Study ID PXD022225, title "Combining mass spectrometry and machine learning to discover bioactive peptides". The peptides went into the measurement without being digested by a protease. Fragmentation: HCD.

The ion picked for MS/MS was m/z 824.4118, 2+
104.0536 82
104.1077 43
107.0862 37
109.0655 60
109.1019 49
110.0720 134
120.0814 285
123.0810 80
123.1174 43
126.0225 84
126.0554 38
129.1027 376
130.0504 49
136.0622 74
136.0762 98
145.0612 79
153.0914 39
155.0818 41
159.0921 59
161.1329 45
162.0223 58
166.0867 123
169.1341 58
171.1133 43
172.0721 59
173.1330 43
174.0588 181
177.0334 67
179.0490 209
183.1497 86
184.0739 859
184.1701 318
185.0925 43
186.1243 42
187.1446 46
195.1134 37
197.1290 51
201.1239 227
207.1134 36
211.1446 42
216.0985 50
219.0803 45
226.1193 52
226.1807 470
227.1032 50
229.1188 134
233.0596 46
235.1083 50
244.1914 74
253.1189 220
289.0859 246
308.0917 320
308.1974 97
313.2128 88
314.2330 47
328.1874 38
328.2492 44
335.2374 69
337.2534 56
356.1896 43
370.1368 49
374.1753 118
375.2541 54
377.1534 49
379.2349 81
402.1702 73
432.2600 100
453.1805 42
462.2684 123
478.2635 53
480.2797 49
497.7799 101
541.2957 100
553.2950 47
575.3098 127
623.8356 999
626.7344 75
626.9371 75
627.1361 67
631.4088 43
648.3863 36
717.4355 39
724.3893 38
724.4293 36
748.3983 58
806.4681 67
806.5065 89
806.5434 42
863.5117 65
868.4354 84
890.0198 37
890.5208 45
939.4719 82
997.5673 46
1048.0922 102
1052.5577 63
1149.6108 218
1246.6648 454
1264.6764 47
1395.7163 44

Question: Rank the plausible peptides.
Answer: (+42.01)-MDIPPLAGRTVAMSF - 0.90

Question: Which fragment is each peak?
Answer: 166.09: y1; 253.12: y2; 868.44: y8; 939.47: y9; 1052.56: y10; 1149.61: y11; 575.31: y11^2+; 1246.66: y12; 623.84: y12^2+; 174.06: b1; 289.09: b2; 402.17: b3; 1264.68: b12; 1395.72: b13; 235.11: y2-H2O; 374.18: a3; 308.20: int IPP; 379.23: int PPLA; 104.05: M immonium; 120.08: F immonium

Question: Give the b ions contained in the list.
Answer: b1, b2, b3, b12 and b13.

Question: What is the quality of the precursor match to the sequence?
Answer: Calculated m/z 824.4153 implies an error of -4.2 ppm.